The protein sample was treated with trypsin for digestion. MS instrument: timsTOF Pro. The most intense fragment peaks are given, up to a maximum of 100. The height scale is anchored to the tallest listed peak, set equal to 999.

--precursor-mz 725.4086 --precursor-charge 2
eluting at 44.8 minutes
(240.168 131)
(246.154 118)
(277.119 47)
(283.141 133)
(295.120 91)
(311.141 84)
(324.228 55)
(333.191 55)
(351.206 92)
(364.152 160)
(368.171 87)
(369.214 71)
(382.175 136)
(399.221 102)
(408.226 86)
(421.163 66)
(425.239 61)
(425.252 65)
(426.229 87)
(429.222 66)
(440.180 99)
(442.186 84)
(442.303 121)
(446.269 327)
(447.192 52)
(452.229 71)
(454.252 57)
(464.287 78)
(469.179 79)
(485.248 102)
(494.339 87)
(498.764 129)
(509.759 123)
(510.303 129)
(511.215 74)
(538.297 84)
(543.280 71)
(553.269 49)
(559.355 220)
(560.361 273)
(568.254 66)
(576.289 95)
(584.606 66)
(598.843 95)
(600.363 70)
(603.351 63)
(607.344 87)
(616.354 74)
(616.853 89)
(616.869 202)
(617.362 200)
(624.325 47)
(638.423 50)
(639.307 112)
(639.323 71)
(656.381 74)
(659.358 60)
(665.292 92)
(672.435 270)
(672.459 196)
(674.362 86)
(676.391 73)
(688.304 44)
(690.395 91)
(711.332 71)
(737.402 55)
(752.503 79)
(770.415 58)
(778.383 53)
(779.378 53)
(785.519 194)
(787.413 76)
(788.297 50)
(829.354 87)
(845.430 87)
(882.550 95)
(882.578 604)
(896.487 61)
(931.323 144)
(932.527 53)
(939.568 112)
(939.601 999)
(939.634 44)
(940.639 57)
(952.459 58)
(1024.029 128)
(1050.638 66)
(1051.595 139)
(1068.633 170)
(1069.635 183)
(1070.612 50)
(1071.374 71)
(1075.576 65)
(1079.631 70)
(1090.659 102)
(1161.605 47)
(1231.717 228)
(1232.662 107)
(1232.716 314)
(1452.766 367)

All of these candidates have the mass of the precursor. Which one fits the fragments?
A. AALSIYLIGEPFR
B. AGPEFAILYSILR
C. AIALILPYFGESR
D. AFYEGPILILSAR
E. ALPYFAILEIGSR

Answer: D

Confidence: near certain
Assignments: y9 at 939.601, y8 at 882.578, y4 at 446.269, y11 13C at 1232.716, y6 at 672.435, y11 at 1231.717, y5 at 559.355, y7 at 785.519, y10 13C at 1069.635, y10 at 1068.633, y10-NH3 at 1051.595, b3 at 382.175, y2 at 246.154, FYE internal at 440.180, b6 at 665.292, y11²⁺ 13C at 616.853, y11-H2O²⁺ at 607.344, b4 at 511.215, y11²⁺ at 616.354, y10-H2O at 1050.638, PIL internal at 324.228, y3 at 333.191, b7 at 778.383